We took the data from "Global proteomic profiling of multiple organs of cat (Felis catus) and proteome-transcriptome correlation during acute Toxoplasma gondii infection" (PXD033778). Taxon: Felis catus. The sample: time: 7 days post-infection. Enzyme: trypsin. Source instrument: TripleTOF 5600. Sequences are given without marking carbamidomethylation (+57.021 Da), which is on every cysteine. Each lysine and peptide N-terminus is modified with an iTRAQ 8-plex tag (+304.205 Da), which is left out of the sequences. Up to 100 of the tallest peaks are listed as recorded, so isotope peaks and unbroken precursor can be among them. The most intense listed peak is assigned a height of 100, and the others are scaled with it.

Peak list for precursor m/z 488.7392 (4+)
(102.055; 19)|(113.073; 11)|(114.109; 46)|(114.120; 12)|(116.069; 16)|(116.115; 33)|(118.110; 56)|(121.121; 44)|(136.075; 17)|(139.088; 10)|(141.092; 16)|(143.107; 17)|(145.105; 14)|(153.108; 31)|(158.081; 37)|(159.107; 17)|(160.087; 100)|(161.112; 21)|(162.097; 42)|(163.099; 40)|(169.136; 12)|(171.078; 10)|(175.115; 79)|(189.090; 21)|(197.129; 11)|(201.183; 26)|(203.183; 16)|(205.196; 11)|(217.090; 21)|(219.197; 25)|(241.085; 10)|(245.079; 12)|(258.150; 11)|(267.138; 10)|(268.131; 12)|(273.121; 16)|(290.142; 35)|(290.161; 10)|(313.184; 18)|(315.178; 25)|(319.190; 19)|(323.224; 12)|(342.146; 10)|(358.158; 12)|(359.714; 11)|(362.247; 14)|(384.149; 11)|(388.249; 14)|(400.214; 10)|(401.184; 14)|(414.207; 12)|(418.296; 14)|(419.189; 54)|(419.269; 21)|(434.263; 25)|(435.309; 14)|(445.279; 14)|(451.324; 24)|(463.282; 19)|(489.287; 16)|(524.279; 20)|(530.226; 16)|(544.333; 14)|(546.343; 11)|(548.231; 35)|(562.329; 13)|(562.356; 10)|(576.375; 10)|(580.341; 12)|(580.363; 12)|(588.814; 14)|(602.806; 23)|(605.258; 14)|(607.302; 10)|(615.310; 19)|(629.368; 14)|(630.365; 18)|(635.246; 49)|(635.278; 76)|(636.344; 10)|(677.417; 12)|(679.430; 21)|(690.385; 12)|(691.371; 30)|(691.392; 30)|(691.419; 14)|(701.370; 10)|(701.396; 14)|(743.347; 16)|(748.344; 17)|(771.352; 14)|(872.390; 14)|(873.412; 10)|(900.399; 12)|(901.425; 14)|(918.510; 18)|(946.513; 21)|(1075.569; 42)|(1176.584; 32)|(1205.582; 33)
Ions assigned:
175.115 → y1 +R
290.142 → y2 +D
419.189 → y3 +E
548.231 → y4 +E
748.344 → y6 +LS
434.263 → b1 +E
359.714 → b3^2 +QR
946.513 → b5 +PM
1075.569 → b6 +E
602.806 → b7^2 +E
273.121 → y2-17
401.184 → y3-18
530.226 → y4-18
701.396 → b3-17
918.510 → a5
102.055 → Imm-E
114.109 → reporter ion
114.120 → reporter ion
116.115 → reporter ion
118.110 → reporter ion
121.121 → reporter ion
Top candidate: EQRPMEELSEEDR [0.99]
PTMs: only the fixed ones; Theoretical neutral mass: 1950.9260 Da; Error: +0.9 ppm; Share of listed intensity explained: 30%; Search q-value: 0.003; Source protein: Formin like 1 (FMNL1, A0ABI7WYB4); Residues: 790-802; Taxon: Felis catus; Measured neutral mass: 1950.928 Da; Residues whose order the peaks leave open: Q2-R3, P4-M5, L8-S9